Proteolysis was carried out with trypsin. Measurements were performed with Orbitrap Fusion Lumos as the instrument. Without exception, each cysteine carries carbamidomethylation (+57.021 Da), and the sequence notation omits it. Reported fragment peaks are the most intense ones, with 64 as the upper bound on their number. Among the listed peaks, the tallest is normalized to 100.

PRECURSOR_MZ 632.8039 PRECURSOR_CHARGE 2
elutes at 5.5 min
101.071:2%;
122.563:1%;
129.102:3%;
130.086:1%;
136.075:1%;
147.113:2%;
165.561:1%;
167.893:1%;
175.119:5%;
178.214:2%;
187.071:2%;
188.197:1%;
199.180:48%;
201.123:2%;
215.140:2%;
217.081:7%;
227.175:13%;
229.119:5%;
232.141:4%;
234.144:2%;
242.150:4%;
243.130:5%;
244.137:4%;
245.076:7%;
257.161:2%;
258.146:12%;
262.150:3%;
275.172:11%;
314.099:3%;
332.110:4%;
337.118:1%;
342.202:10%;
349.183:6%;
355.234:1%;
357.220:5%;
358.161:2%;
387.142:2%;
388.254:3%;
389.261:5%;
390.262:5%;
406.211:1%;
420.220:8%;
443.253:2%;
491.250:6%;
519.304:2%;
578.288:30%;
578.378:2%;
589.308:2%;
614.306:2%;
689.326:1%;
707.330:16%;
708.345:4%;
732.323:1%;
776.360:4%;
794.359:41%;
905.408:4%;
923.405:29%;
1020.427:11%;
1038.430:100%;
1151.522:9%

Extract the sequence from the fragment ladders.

The precursor sits at m/z 632.8039 with charge 2+, so the neutral mass is 1263.593 Da.

y series (read from the C-terminus; start 19.018, water plus a proton):
y1 175.119: +156.101 = R
y2 262.150: +87.031 = S
y3 349.183: +87.033 = S
y4 420.220: +71.037 = A
y5 491.250: +71.030 = A
y6 578.288: +87.038 = S
y7 707.330: +129.042 = E
y8 794.359: +87.029 = S
y9 923.405: +129.046 = E
y10 1038.430: +115.025 = D
y11 1151.522: +113.092 = L/I
Delta (MH+ - last y): 113.08 = L/I

In the b series, reading runs from the N-terminus and begins at a proton (1.007):
b2 227.175: +226.168 = a gap consistent with L/I + L/I
b3 342.202: +115.027 = D

Record: peptide LLDESESAASSR, matched; mass 1263.594 Da, calculated. The mass differences alone cannot distinguish L from I.

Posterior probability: 99%
Interpreted peaks:
- 175.12: y1
- 199.18: a2
- 201.12: internal LD-CO
- 217.08: internal ES
- 227.18: b2
- 229.12: internal LD
- 244.14: y2-H2O
- 245.08: internal DE
- 262.15: y2
- 314.10: internal DES-H2O
- 332.11: internal DES
- 342.20: b3
- 349.18: y3
- 358.16: internal LDE
- 420.22: y4
- 491.25: y5
- 578.29: y6
- 689.33: y7-H2O
- 707.33: y7
- 776.36: y8-H2O
- 794.36: y8
- 923.41: y9
- 1020.43: y10-H2O
- 1038.43: y10
- 1151.52: y11